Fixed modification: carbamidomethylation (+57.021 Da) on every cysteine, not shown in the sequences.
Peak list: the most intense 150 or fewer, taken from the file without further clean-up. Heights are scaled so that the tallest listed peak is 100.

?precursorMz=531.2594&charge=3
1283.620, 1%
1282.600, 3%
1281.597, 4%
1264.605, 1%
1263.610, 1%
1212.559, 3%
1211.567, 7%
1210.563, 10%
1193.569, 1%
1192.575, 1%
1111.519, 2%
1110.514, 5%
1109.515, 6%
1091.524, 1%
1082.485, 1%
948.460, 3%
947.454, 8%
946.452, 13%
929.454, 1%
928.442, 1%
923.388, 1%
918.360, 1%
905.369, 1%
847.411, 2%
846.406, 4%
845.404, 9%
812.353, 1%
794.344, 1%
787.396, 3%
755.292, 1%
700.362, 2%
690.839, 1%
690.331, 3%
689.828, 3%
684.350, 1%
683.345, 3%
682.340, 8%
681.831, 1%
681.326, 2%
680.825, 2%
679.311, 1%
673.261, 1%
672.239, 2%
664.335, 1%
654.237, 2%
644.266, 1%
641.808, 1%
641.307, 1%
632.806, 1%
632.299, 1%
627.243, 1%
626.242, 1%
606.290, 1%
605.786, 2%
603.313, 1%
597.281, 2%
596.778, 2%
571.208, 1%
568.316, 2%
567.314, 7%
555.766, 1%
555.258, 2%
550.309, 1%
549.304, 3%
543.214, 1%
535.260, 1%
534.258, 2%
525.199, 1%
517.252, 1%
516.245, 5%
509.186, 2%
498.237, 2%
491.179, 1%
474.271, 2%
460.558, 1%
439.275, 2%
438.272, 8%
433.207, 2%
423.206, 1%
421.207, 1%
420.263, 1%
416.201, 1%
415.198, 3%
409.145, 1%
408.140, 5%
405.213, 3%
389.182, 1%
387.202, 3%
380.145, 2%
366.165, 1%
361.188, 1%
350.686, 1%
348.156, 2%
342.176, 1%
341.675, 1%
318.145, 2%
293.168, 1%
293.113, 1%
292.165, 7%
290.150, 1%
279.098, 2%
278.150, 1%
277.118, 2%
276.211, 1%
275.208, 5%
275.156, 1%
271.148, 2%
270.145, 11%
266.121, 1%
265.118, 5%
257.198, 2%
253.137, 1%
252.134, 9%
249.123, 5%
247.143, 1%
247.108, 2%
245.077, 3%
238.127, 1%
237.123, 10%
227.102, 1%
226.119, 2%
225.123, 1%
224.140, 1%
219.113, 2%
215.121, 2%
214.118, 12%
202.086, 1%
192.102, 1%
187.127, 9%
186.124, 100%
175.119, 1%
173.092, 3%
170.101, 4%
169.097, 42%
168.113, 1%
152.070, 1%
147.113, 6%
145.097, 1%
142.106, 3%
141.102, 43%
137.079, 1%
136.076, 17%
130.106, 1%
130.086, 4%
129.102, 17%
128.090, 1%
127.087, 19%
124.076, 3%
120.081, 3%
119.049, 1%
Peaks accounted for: 129.102 [y1-H2O], 130.086 [y1-NH3], 130.106 [y1-H2O 13C], 136.076 [Y immonium], 137.079 [Y immonium 13C], 141.102 [int PA-CO], 142.106 [int PA-CO 13C], 145.097 [int AT-CO], 147.113 [y1], 169.097 [int PA], 170.101 [int PA 13C], 173.092 [int AT], 186.124 [a2], 187.127 [a2 13C], 214.118 [b2], 215.121 [b2 13C], 237.123 [int TY-CO], 238.127 [int TY-CO 13C], 245.077 [int DE], 247.108 [int TY-H2O], 252.134 [int PAT-H2O], 253.137 [int PAT-H2O 13C], 257.198 [y2-H2O], 265.118 [int TY], 266.121 [int TY 13C], 270.145 [int PAT], 271.148 [int PAT 13C], 275.156 [y4-H2O^2+], 275.208 [y2], 276.211 [y2 13C], 279.098 [int YD], 292.165 [int YK], 293.113 [int EY], 293.168 [int YK 13C], 341.675 [y5^2+], 348.156 [int TYT-H2O], 366.165 [int TYT], 380.145 [int TYD], 408.140 [int YDE], 409.145 [int YDE 13C], 420.263 [y3-H2O], 421.207 [int EYK], 423.206 [y6^2+], 433.207 [int PATY], 438.272 [y3], 439.275 [y3 13C], 509.186 [int TYDE], 534.258 [int PATYT], 535.260 [int PATYT 13C], 549.304 [y4-H2O], 550.309 [y4-H2O 13C], 555.258 [y8^2+], 567.314 [y4], 568.316 [y4 13C], 571.208 [int YDEY], 596.778 [y9-H2O^2+], 597.281 [y9-H2O^2+ 13C], 605.786 [y9^2+], 606.290 [y9^2+ 13C], 632.299 [y10-H2O^2+], 632.806 [y10-H2O^2+ 13C], 641.307 [y10^2+], 641.808 [y10^2+ 13C], 664.335 [y5-H2O], 680.825 [y11-H2O^2+], 681.326 [y11-H2O^2+ 13C], 681.831 [y11-H2O^2+ 13C2], 682.340 [y5], 683.345 [y5 13C], 684.350 [y5 13C2], 689.828 [y11^2+], 690.331 [y11^2+ 13C], 690.839 [y11^2+ 13C2], 845.404 [y6], 846.406 [y6 13C], 847.411 [y6 13C2], 928.442 [y7-H2O], 946.452 [y7], 947.454 [y7 13C], 948.460 [y7 13C2], 1109.515 [y8], 1110.514 [y8 13C], 1111.519 [y8 13C2], 1210.563 [y9], 1211.567 [y9 13C], 1281.597 [y10], 1282.600 [y10 13C]
Best candidate: NVPATYTYDEYKK (99%)
Modified residues: none
Formula: C73H106N16O24
Cleavages seen: 11 of 12
Source protein: Collagen alpha-2(VIII) chain (COL8A2, P25067)
Protein's organism: Homo sapiens
Residues whose order the peaks leave open: N1-V2

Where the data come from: The sample under study is from Homo sapiens. Fragmentation technique: HCD.